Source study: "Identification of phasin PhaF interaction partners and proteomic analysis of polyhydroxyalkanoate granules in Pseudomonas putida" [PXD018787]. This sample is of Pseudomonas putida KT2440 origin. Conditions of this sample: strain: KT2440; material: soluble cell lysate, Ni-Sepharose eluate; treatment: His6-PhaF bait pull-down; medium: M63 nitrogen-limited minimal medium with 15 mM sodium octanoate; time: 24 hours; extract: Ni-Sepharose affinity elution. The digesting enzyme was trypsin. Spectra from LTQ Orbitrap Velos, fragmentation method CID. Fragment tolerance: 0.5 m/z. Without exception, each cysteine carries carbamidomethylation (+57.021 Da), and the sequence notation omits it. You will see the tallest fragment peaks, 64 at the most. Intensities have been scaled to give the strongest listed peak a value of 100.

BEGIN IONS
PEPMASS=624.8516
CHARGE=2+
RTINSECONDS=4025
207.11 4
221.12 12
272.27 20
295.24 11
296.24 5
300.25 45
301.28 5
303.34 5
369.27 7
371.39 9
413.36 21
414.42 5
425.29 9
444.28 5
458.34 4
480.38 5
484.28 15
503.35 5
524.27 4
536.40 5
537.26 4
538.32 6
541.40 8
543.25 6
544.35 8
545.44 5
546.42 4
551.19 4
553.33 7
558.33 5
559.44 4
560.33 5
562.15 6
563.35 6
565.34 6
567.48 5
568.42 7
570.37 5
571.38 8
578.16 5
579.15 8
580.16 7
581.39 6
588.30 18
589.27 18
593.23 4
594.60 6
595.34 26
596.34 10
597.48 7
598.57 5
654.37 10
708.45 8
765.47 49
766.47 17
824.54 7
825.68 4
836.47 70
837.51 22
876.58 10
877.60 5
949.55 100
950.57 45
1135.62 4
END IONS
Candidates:
  VAEIAGEYLRK | 0.70
Observed mass: 1247.689 Da
Peaks accounted for:
| m/z | ion |
|---|---|
| 303.34 | y2 |
| 708.45 | y5 |
| 765.47 | y6 |
| 836.47 | y7 |
| 949.55 | y8 |
| 300.25 | b3 |
| 413.36 | b4 |
| 484.28 | b5 |
| 541.40 | b6 |
| 272.27 | a3 |
| 414.42 | b4 isotope |
| 766.47 | y6 isotope |
| 837.51 | y7 isotope |
| 950.57 | y8 isotope |